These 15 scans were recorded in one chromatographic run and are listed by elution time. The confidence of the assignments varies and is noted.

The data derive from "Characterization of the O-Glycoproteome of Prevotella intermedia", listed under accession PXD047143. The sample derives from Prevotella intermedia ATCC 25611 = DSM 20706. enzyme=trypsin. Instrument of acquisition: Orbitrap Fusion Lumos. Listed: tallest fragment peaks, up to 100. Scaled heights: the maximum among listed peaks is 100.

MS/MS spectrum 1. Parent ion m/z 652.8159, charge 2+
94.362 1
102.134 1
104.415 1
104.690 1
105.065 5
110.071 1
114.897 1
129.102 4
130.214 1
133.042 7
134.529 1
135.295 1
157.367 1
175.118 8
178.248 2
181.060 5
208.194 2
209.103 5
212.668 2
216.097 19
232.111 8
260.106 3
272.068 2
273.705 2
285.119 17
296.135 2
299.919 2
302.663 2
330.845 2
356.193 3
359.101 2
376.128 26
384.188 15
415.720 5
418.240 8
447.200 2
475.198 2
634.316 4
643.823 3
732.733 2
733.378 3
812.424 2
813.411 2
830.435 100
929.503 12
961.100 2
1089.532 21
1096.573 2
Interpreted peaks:
175.118  y1 +R
418.240  y3 +KD
733.378  y6 +ISD
830.435  y7 +P
415.720  y7++
929.503  y8 +V
1089.532  y9 +C(cam)
216.097  b2 +SQ
376.128  b3 +C(cam)
475.198  b4 +V
812.424  y7-H2O
813.411  y7-NH3
359.101  b3-NH3
447.200  a4
232.111  internal-C(cam)V-CO
260.106  internal-C(cam)V
133.042  imm C(cam)
Assignment: SQC(cam)VPISDKDR
Chance of being right: 99%
Elemental formula: C52H89N17O20S
Specificity: one end was not made by the enzyme
Order not shown by the fragments: S1-Q2, I6-D8, K9-D10

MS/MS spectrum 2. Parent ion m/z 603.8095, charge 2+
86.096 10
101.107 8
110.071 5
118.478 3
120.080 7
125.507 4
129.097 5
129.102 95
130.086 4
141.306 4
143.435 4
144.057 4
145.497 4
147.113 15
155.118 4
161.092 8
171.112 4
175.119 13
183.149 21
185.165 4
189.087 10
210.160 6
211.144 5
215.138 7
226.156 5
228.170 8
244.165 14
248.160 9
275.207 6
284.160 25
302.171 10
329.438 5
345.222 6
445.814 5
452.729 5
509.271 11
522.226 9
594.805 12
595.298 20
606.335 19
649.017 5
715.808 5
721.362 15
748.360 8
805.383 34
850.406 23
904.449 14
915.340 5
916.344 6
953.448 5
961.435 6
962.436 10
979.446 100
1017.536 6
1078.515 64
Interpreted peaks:
175.119  y1 +R
345.222  y3 +GI
606.335  y5 +NF
721.362  y6 +N(deam)
850.406  y7 +E
979.446  y8 +E
1078.515  y9 +V
228.170  b2 +KV
961.435  y8-H2O
210.160  b2-H2O
211.144  b2-NH3
101.107  a1
594.805  precursor-H2O++
595.298  precursor-NH3++
171.112  internal-GI
86.096  imm L/I
120.080  imm F
Assignment: KVEEN(deam)NFGIR
Chance of being right: 98%
Elemental formula: C52H83N15O18
Protein's organism: Prevotella intermedia
Order not shown by the fragments: N6-F7, G8-I9

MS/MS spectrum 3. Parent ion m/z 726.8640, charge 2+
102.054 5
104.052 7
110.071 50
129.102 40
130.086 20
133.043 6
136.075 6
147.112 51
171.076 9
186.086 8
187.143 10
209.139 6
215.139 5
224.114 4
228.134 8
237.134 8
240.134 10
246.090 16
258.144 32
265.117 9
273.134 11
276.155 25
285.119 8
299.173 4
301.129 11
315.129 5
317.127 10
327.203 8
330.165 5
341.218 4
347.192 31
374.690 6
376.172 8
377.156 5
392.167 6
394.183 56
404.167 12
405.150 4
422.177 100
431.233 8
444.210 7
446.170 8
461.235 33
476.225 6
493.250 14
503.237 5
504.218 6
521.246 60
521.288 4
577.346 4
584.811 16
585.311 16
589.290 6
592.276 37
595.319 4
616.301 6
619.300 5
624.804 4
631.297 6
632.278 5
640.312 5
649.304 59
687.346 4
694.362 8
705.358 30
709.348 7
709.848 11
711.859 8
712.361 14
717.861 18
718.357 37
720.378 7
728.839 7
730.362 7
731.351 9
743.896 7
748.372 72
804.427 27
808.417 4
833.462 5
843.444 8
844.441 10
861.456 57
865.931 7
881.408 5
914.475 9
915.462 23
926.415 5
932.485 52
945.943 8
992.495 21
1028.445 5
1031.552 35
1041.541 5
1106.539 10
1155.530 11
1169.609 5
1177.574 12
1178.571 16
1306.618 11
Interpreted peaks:
147.112  y1 +K
276.155  y2 +E
347.192  y3 +A
461.235  y4 +N
592.276  y5 +M
705.358  y6 +I
804.427  y7 +V
932.485  y8 +Q
1031.552  y9 +V
584.811  y10++ +H
171.076  b2 +(+26)-SG
285.119  b3 +N
422.177  b4 +H
521.246  b5 +V
649.304  b6 +Q
748.372  b7 +V
374.690  b7++
861.456  b8 +I
431.233  b8++
992.495  b9 +M
1106.539  b10 +N
1177.574  b11 +A
589.290  b11++
1306.618  b12 +E
129.102  y1-H2O
130.086  y1-NH3
258.144  y2-H2O
330.165  y3-NH3
444.210  y4-NH3
687.346  y6-H2O
914.475  y8-H2O
915.462  y8-NH3
404.167  b4-H2O
405.150  b4-NH3
503.237  b5-H2O
504.218  b5-NH3
631.297  b6-H2O
632.278  b6-NH3
730.362  b7-H2O
731.351  b7-NH3
843.444  b8-H2O
394.183  a4
493.250  a5
720.378  a7
833.462  a8
717.861  precursor-H2O++
718.357  precursor-NH3++
186.086  internal-NA
209.139  internal-HV-CO
228.134  internal-VQ
237.134  internal-HV
246.090  internal-MN
315.129  internal-NAE
317.127  internal-MNA
327.203  internal-VQV
341.218  internal-QVI
446.170  internal-MNAE
102.054  imm E
104.052  imm M
110.071  imm H
585.311  y10++ iso1
1178.571  b11 iso1
Assignment: (+26)-SGNHVQVIMNAEK
Chance of being right: 80%

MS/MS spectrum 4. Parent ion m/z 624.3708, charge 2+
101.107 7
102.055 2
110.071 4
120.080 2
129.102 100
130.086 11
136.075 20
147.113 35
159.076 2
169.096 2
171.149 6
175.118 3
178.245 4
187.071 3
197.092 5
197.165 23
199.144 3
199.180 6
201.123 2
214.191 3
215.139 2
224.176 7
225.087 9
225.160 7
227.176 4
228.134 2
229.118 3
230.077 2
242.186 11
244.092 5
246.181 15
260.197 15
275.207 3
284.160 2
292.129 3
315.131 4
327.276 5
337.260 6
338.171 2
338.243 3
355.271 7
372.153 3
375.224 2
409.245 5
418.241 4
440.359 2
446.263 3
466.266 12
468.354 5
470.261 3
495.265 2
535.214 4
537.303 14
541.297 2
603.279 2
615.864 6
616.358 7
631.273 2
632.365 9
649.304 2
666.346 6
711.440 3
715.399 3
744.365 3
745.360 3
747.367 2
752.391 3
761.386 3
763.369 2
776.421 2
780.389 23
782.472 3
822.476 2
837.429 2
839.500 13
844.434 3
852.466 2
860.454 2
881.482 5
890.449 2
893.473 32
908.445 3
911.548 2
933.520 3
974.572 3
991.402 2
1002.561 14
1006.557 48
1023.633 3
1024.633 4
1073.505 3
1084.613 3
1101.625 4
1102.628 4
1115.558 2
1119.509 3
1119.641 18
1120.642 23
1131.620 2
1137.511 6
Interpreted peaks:
147.113  y1 +K
246.181  y2 +V
409.245  y3 +Y
466.266  y4 +G
537.303  y5 +A
666.346  y6 +E
780.389  y7 +N
893.473  y8 +L
1006.557  y9 +L
1119.641  y10 +L
242.186  b2 +KL
355.271  b3 +L
468.354  b4 +L
711.440  b6 +NE
782.472  b7 +A
839.500  b8 +G
1002.561  b9 +Y
1101.625  b10 +V
129.102  y1-H2O
130.086  y1-NH3
763.369  y7-NH3
495.265  y9-NH3++
224.176  b2-H2O
225.160  b2-NH3
337.260  b3-H2O
338.243  b3-NH3
822.476  b8-NH3
1084.613  b10-NH3
101.107  a1
214.191  a2
327.276  a3
440.359  a4
974.572  a9
615.864  precursor-NH3++
199.180  internal-LL-CO
227.176  internal-LL
228.134  internal-LN
244.092  internal-NE
292.129  internal-AGY
315.131  internal-NEA
372.153  internal-NEAG
470.261  internal-LLNE
102.055  imm E
136.075  imm Y
1102.628  b10 iso1
1120.642  y10 iso1
Assignment: KLLLNEAGYVK
Chance of being right: 99%
Elemental formula: C58H98N14O16
Specificity: one end was not made by the enzyme
Order not shown by the fragments: none

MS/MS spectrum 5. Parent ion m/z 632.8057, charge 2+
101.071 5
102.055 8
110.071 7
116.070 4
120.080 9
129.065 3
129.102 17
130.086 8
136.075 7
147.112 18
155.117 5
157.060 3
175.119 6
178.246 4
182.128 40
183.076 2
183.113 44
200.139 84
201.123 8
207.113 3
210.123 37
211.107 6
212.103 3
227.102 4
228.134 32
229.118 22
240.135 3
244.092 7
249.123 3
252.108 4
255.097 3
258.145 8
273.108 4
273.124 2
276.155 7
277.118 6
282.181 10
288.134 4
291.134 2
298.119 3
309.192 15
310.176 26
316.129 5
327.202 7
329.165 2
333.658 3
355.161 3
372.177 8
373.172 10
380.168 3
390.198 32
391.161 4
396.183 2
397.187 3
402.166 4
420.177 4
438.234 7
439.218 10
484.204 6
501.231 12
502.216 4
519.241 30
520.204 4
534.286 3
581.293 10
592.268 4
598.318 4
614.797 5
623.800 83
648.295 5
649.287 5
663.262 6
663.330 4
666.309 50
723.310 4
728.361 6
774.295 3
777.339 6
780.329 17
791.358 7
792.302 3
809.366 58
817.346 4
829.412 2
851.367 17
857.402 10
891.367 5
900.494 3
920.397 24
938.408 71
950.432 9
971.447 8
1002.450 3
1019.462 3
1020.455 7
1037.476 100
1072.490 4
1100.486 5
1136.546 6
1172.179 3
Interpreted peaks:
147.112  y1 +K
276.155  y2 +E
390.198  y3 +N
519.241  y4 +E
666.309  y5 +F
333.658  y5++
809.366  y6 +E(me)
938.408  y7 +E
1037.476  y8 +V
1136.546  y9 +V
228.134  b2 +QV
327.202  b3 +V
129.102  y1-H2O
130.086  y1-NH3
258.145  y2-H2O
373.172  y3-NH3
501.231  y4-H2O
502.216  y4-NH3
648.295  y5-H2O
649.287  y5-NH3
791.358  y6-H2O
396.183  y6-H2O++
920.397  y7-H2O
1019.462  y8-H2O
1020.455  y8-NH3
210.123  b2-H2O
211.107  b2-NH3
309.192  b3-H2O
310.176  b3-NH3
438.234  b4-H2O
439.218  b4-NH3
581.293  b5-H2O
728.361  b6-H2O
857.402  b7-H2O
971.447  b8-H2O
1100.486  b9-H2O
101.071  a1
200.139  a2
623.800  precursor-H2O++
201.123  internal-VE-CO
229.118  internal-VE
244.092  internal-EN
249.123  internal-FE-CO
255.097  internal-EE(me)-H2O
273.108  internal-EE(me)
273.124  internal-E(me)F-H2O
277.118  internal-FE
291.134  internal-E(me)F
372.177  internal-VEE(me)
391.161  internal-FEN
402.166  internal-EE(me)F-H2O
420.177  internal-EE(me)F
520.204  internal-FENE
102.055  imm E
120.080  imm F
Assignment: QVVEE(me)FENEK
Chance of being right: 90%
Elemental formula: C55H85N13O21
Protein's organism: Prevotella intermedia
Order not shown by the fragments: none

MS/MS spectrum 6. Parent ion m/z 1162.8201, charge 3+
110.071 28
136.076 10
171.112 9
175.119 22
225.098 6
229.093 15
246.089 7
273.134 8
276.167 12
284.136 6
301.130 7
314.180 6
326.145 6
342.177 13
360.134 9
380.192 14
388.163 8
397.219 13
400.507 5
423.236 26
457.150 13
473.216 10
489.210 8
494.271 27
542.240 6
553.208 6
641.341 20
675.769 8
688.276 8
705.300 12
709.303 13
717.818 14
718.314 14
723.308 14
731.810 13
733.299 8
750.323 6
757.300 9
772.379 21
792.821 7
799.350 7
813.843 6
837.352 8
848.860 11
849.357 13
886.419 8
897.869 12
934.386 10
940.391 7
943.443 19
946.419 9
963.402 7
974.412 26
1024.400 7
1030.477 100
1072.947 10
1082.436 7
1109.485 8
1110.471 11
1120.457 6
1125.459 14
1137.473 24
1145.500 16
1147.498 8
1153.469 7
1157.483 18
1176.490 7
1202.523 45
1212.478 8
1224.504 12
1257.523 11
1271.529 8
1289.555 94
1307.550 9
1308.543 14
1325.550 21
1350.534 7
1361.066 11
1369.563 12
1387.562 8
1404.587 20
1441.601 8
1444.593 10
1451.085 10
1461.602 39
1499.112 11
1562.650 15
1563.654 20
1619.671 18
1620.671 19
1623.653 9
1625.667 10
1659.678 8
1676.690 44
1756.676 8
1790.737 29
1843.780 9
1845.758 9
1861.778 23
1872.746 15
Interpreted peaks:
175.119  y1 +R
276.167  y2 +T
423.236  y3 +F
494.271  y4 +A
641.341  y5 +F
772.379  y6 +M
886.419  y7 +N
943.443  y8 +G
1030.477  y9 +S
1145.500  y10 +D
1202.523  y11 +G
1289.555  y12 +S
1404.587  y13 +D
1461.602  y14 +G
1562.650  y15 +T
1619.671  y16 +G
1676.690  y17 +G
1790.737  y18 +N
1861.778  y19 +A
171.112  b2 +IG
342.177  b4 +GN
473.216  b5 +M
750.323  b7 +NY
837.352  b8 +S
974.412  b9 +H
1137.473  b10 +Y
1224.504  b11 +S
1325.550  b12 +T
731.810  b13++ +H
1625.667  b14 +Y
848.860  b15++ +A
934.386  b17++ +NG
1387.562  y13-NH3
1659.678  y17-NH3
1072.947  y21-NH3++
1441.601  y27-H2O++
1499.112  y28-NH3++
733.299  b7-NH3
1120.457  b10-NH3
1307.550  b12-H2O
1444.593  b13-H2O
314.180  a4
946.419  a9
1109.485  a10
225.098  internal-SH
229.093  internal-GGN
246.089  internal-NM
273.134  internal-HY-CO
301.130  internal-HY
326.145  internal-STH
360.134  internal-NMN
388.163  internal-YSH
489.210  internal-HYST
110.071  imm H
136.076  imm Y
849.357  b15++ iso1
1308.543  b12-H2O iso1
1563.654  y15 iso1
1620.671  y16 iso1
Assignment: IGGNMNYSHYSTHYANGGTGDSGDSGNMFAFTR
Chance of being right: 75%

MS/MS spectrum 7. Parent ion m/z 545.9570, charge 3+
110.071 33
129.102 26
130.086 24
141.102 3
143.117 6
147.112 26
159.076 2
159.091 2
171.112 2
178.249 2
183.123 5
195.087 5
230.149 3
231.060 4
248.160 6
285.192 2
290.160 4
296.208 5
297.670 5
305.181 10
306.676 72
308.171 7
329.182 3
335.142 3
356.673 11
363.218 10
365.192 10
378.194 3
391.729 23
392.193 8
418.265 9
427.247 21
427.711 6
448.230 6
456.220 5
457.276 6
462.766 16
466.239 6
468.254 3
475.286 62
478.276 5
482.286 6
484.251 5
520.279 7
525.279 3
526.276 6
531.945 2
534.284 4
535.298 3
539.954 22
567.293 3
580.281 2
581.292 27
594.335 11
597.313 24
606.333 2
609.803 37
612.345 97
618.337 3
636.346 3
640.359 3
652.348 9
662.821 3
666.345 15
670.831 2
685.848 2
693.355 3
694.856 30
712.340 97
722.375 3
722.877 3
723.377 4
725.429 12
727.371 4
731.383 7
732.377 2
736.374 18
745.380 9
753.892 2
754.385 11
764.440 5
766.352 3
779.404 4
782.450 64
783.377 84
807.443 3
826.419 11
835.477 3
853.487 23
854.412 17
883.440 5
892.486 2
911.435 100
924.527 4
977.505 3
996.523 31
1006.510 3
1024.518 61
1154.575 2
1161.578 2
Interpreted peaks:
147.112  y1 +K
248.160  y2 +T
305.181  y3 +G
418.265  y4 +L
475.286  y5 +G
612.345  y6 +H
306.676  y6++
725.429  y7 +I
363.218  y7++
782.450  y8 +G
391.729  y8++
853.487  y9 +A
427.247  y9++
924.527  y10 +A
462.766  y10++
520.279  y11++ +D
1154.575  y12 +D
670.831  y13++ +W
727.371  y14++ +L
183.123  b1 +(+26)-R
296.208  b2 +L
482.286  b3 +W
597.313  b4 +D
712.340  b5 +D
356.673  b5++
783.377  b6 +A
392.193  b6++
854.412  b7 +A
427.711  b7++
911.435  b8 +G
456.220  b8++
1024.518  b9 +I
1161.578  b10 +H
581.292  b10++
609.803  b11++ +G
666.345  b12++ +L
694.856  b13++ +G
745.380  b14++ +T
129.102  y1-H2O
130.086  y1-NH3
230.149  y2-H2O
457.276  y5-H2O
594.335  y6-H2O
297.670  y6-H2O++
764.440  y8-H2O
835.477  y9-H2O
580.281  b4-NH3
766.352  b6-NH3
1006.510  b9-H2O
685.848  b13-H2O++
736.374  b14-H2O++
826.419  a7
883.440  a8
996.523  a9
539.954  precursor-H2O+++
143.117  internal-GI-CO
159.076  internal-GT
171.112  internal-GI
195.087  internal-HG
231.060  internal-DD
308.171  internal-GIH
329.182  internal-GLGT
365.192  internal-GIHG
110.071  imm H
159.091  imm W
Assignment: (+26)-RLWDDAAGIHGLGTK
Chance of being right: 85%
Order not shown by the fragments: none

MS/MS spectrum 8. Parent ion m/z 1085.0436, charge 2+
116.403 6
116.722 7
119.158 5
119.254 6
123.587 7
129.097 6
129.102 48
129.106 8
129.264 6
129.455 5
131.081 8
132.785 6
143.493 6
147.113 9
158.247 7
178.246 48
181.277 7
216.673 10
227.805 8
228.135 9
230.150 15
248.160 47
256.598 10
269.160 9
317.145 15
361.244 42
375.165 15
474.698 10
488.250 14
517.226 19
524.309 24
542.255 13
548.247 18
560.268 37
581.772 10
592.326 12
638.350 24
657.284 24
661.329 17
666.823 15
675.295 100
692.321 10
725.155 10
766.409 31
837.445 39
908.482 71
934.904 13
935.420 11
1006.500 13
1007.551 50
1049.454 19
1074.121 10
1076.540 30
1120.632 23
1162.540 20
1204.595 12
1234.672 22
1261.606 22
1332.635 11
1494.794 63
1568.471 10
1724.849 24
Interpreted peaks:
147.113  y1 +K
248.160  y2 +T
361.244  y3 +I
524.309  y4 +Y
638.350  y5 +N
766.409  y6 +Q
837.445  y7 +A
908.482  y8 +A
1007.551  y9 +V
1120.632  y10 +I
1234.672  y11 +N
1494.794  y13 +P(ox)F
1724.849  y15 +DD
317.145  b4
560.268  b6 +KD
675.295  b7 +D
1049.454  b10 +P(ox)FN
1162.540  b11 +I
581.772  b11++
1261.606  b12 +V
1332.635  b13 +A
666.823  b13++
129.102  y1-H2O
230.150  y2-H2O
542.255  b6-H2O
657.284  b7-H2O
131.081  a2
1076.540  precursor-NH3++
228.135  internal-NI
375.165  internal-P(ox)FN
488.250  internal-P(ox)FNI
Assignment: GTGTKDDP(ox)FNIVAAQNYITK
Chance of being right: 75%

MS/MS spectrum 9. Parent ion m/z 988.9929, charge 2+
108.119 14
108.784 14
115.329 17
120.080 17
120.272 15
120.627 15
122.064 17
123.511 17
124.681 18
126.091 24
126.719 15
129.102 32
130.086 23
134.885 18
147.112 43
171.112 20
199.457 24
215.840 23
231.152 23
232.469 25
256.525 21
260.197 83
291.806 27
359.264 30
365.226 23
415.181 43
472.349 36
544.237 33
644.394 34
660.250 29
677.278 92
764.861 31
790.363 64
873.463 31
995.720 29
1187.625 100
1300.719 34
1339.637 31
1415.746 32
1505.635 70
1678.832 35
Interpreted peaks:
147.112  y1 +K
260.197  y2 +I
359.264  y3 +V
472.349  y4 +L
644.394  y6 +GD
873.463  y8 +ND
1187.625  y11 +SIN
1300.719  y12 +I
1415.746  y13 +D
171.112  b1 +(ac)-K
415.181  b3 +ED
677.278  b5 +FD
790.363  b6 +I
1505.635  b13
129.102  y1-H2O
130.086  y1-NH3
544.237  b4-H2O
660.250  b5-NH3
120.080  imm F
Assignment: (ac)-KEDFDISINNDGDLVIK
Chance of being right: 90%
Elemental formula: C86H137N21O32
Order not shown by the fragments: E2-D3, S7-N9, N10-D11, G12-D13

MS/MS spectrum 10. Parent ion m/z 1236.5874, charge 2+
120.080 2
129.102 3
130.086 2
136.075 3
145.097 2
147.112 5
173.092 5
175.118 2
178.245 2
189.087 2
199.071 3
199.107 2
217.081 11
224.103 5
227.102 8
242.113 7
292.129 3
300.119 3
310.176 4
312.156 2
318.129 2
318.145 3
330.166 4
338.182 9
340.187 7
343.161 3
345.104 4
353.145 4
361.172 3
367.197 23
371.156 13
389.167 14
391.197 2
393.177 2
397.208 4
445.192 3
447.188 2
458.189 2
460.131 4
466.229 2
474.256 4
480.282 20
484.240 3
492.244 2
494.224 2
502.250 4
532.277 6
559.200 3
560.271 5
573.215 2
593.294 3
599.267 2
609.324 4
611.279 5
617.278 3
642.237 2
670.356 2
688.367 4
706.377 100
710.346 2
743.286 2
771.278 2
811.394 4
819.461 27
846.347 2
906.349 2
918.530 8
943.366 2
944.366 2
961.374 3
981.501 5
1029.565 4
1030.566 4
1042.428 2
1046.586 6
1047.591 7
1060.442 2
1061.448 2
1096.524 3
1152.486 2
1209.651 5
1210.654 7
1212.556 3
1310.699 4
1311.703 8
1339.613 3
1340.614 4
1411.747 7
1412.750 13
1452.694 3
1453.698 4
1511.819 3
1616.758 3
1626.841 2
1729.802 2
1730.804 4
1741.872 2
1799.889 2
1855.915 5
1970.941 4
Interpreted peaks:
175.118  y1 +R
338.182  y2 +Y
611.279  y5 +ASD
710.346  y6 +V
811.394  y7 +T
981.501  y9 +GI
1096.524  y10 +D
189.087  b2 +ST
318.145  b3-H2O
120.080  imm F
136.075  imm Y
Assignment: STFYGSVNYLKDDGITVASDYR isolated at M+1
Chance of being right: 75%

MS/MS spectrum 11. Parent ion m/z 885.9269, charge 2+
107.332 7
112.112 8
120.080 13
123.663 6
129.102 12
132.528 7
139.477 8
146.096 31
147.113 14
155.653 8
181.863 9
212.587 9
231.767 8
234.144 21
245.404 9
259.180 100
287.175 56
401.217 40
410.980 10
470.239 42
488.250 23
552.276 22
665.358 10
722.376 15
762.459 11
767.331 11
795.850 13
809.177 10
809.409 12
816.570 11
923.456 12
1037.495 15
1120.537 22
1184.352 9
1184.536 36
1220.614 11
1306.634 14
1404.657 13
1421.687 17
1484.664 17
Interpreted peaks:
147.113  y1 +K
234.144  y2 +S
552.276  y5 +GNF
665.358  y6 +L
722.376  y7 +G
809.409  y8 +S
923.456  y9 +N
1037.495  y10 +N
1184.536  y11 +M(ox)
1484.664  y14 +NSV
287.175  b2 +(+26)-LF
401.217  b3 +N
488.250  b4 +S
129.102  y1-H2O
1120.537  y11-CH4SO
1306.634  y13-CH4SO
470.239  b4-H2O
112.112  a1
259.180  a2
120.080  imm F
Assignment: (+26)-LFNSVM(ox)NNSGLGNFSK
Chance of being right: 85%
Order not shown by the fragments: L1-F2, G12-F14

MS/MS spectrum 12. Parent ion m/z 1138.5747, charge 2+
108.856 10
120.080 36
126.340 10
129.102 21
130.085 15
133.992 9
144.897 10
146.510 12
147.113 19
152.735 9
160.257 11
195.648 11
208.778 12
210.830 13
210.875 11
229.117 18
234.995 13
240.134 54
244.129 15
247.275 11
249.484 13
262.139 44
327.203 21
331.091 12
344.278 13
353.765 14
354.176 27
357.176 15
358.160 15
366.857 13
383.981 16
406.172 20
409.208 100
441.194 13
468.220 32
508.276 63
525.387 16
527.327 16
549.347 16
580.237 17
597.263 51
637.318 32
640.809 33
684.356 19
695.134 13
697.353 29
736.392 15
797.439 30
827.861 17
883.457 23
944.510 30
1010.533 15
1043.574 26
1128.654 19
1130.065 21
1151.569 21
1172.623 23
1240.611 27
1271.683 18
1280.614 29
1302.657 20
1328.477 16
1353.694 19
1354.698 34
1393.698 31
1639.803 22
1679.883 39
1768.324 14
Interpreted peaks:
147.113  y1 +K
262.139  y2 +D
409.208  y3 +F
508.276  y4 +V
637.318  y5 +E
736.392  y6 +V
883.457  y7 +F
1240.611  y10 +DEL
1353.694  y11 +L
1679.883  y14 +PTK
240.134  b2 +(+26)-VN
354.176  b3 +N
468.220  b4 +N
597.263  b5 +E
1151.569  b10
1280.614  b11 +E
640.809  b11++
1393.698  b12 +L
697.353  b12++
129.102  y1-H2O
130.085  y1-NH3
244.129  y2-H2O
580.237  b5-NH3
1130.065  precursor-NH3++
229.117  internal-LD
327.203  internal-PTK
358.160  internal-LDE
684.356  internal-PTKLDE
120.080  imm F
Assignment: (+26)-VNNNEPTKLDELFVEVFDK
Chance of being right: 85%
Order not shown by the fragments: V1-N2, P6-K8

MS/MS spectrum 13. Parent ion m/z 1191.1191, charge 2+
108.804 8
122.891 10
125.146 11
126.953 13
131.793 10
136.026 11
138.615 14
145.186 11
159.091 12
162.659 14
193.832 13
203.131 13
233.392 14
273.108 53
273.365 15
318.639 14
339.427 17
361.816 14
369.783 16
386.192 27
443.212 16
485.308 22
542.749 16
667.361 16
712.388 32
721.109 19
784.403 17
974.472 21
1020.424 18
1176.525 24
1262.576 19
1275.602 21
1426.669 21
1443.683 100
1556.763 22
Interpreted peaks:
974.472  y8
1176.525  y10 +SD
1275.602  y11 +V
1443.683  y13 +PA
1556.763  y14 +I
273.108  b2 +E(me)E
386.192  b3 +I
712.388  b7
1426.669  y13-NH3
159.091  imm W
Assignment: E(me)EIVGLGIIPAVSDWKNDNANL
Chance of being right: 20%
Competing matches: EE(me)IVGLGIIPAVSDWKNDNANL 20%

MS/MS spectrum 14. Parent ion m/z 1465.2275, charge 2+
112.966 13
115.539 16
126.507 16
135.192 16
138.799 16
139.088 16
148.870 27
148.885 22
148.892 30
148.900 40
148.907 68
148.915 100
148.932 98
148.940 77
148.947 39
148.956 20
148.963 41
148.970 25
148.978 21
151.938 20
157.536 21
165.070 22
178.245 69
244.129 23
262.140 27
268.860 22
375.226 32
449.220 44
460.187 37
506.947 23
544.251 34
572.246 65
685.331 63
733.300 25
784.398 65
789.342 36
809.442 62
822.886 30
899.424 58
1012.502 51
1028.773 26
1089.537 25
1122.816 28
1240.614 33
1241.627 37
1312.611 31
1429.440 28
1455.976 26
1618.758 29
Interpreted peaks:
262.140  y2 +DK
375.226  y3 +I
809.442  y7
572.246  b5
685.331  b6 +L
784.398  b7 +V
899.424  b8 +D
1012.502  b9 +I
1240.614  b11 +LD
822.886  b14++ +EM(ox)Q
244.129  y2-H2O
544.251  a5
1241.627  b11 iso1
Assignment: (+26)-ASYSHLVDILDEM(ox)QISYIATYVIDK
Chance of being right: 30%

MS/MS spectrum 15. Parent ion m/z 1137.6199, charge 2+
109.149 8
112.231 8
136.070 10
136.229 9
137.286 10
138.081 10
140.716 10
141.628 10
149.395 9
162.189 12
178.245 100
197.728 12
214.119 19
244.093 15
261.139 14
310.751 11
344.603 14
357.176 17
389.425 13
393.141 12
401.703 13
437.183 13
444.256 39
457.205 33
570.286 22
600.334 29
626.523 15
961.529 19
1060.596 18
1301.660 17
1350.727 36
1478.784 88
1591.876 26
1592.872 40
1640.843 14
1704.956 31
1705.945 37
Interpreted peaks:
444.256  y4
961.529  y9
1060.596  y10 +V
1350.727  y12 +FE(me)
1478.784  y14 +GA
1591.876  y15 +L
1704.956  y16 +I
214.119  b2 +NV
457.205  b4 +QD
570.286  b5 +I
244.093  internal-QD
357.176  internal-QDI
1592.872  y15 iso1
1705.945  y16 iso1
Assignment: NVQDIILGAFE(me)VTTTTLPTAR
Chance of being right: 40%